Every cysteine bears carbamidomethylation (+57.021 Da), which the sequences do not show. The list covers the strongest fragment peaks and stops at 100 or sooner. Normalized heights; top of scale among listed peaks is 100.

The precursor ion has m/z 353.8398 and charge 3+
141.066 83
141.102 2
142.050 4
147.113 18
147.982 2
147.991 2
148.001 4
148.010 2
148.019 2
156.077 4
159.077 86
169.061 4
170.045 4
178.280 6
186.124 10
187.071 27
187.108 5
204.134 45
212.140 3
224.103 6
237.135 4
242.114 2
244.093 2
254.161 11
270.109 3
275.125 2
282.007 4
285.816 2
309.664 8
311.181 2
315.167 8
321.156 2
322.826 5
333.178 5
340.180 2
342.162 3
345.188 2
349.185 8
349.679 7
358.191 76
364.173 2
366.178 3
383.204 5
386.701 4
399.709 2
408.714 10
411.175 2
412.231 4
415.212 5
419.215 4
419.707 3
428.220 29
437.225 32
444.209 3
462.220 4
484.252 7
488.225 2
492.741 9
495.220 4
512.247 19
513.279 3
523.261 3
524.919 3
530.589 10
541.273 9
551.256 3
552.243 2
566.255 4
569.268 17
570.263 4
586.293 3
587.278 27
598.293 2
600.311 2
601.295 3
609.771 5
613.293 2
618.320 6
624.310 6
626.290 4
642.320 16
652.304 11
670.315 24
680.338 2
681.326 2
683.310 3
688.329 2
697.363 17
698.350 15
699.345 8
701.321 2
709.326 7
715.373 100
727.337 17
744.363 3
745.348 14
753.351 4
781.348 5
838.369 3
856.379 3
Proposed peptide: GEGTPREEGK
Match probability: 0.99
Formula: C42H70N14O18
Error: -1.6 ppm
Cleavages seen: 8 of 9
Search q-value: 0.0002
Residues the ladder does not order: G1-E2
Peak assignments: 147.113 [y1], 159.077 [a2], 169.061 [b2-H2O], 186.124 [y2-H2O], 187.071 [b2], 187.108 [y2-NH3], 204.134 [y2], 244.093 [b3], 254.161 [internal-PR], 309.664 [y5++], 315.167 [y3-H2O], 333.178 [y3], 349.185 [y6-H2O++], 349.679 [y6-NH3++], 358.191 [y6++], 364.173 [b7++], 383.204 [internal-PRE], 399.709 [y7-H2O++], 408.714 [y7++], 412.231 [internal-GTPR], 428.220 [y8-H2O++], 437.225 [y8++], 444.209 [y4-H2O], 462.220 [y4], 484.252 [internal-TPRE], 492.741 [y9-H2O++], 512.247 [internal-PREE], 569.268 [internal-PREEG], 598.293 [b6], 600.311 [y5-H2O], 601.295 [y5-NH3], 618.320 [y5], 697.363 [y6-H2O], 698.350 [y6-NH3], 699.345 [a7], 709.326 [b7-H2O], 715.373 [y6], 727.337 [b7], 838.369 [b8-H2O], 856.379 [b8]

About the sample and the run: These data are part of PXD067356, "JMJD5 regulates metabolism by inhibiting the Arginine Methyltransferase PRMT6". Species in the dataset: Homo sapiens and Mus musculus. Experimental condition: genotype: JMJD5 catalytically dead mutant. Protease: trypsin. Precursors were fragmented using HCD; instrument: Orbitrap Fusion Lumos.